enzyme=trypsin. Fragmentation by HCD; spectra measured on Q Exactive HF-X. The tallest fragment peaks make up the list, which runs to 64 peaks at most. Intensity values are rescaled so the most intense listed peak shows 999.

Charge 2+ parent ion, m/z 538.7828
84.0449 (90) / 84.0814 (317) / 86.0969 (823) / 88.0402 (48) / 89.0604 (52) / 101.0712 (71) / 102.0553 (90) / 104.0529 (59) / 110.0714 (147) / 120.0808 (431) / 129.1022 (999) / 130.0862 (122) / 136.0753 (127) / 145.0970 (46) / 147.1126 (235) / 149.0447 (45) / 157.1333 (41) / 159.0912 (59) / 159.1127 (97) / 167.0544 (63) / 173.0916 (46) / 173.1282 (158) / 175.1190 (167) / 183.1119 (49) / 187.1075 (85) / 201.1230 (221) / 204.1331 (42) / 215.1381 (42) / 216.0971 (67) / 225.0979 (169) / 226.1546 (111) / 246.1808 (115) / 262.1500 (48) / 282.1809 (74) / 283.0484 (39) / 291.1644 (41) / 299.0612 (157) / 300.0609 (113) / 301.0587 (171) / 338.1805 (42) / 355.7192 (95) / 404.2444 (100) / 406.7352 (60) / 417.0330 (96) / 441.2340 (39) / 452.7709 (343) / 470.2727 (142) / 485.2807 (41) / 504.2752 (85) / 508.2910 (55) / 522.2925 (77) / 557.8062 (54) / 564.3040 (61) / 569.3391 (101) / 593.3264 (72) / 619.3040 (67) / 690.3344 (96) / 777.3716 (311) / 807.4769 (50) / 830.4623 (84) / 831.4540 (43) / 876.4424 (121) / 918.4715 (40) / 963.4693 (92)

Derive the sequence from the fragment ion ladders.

Charge 2+ and m/z 538.7828 put the neutral mass of the precursor at 1075.551 Da.

With water plus a proton (19.018) as the starting point, the y ladder from the C-terminus reads:
y1 175.1190: +156.1012 = R
y2 262.1500: +87.0310 = S
y4 504.2752: +242.1252 = a gap that could be E + L/I, or K + N
y5 619.3040: +115.0288 = D
y6 690.3344: +71.0304 = A
y7 777.3716: +87.0372 = S
y8 876.4424: +99.0708 = V
y9 963.4693: +87.0269 = S
From the last y ion up to MH+: 113.09 = L/I

From these steps alone: LSVSAD<242.1252>SR. L stands for leucine or isoleucine, which have the same mass.

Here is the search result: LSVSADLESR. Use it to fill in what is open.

LE weighs 242.127, for the gap of 242.1252.
Total: 1075.551 Da calculated, 1075.551 Da from the precursor.

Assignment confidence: 0.99
Fragment ions:
84.0449,imm. E-H2O
86.0969,imm. L/I
88.0402,imm. D
102.0553,imm. E
173.1282,a2
175.1190,y1
183.1119,b2-H2O
201.1230,b2
262.1500,y2
282.1809,b3-H2O
504.2752,y4
619.3040,y5
690.3344,y6
777.3716,y7
876.4424,y8
963.4693,y9